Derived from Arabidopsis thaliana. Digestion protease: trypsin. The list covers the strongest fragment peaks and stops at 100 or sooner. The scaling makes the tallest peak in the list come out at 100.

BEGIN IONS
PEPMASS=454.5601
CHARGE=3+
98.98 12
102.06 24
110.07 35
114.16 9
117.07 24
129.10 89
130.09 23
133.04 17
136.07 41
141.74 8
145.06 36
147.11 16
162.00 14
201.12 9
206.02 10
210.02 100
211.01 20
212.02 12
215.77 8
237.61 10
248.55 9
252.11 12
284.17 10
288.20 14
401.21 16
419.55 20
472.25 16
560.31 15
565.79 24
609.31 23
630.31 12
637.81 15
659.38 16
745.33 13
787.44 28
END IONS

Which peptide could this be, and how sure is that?
* SGSDEVQVKQER [99%]

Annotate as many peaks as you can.
145.06 b2, 787.44 y6, 102.06 imm(E), 565.79 y9++, 117.07 a2, 609.31 y10++, 659.38 y5, 560.31 y4, 637.81 y11++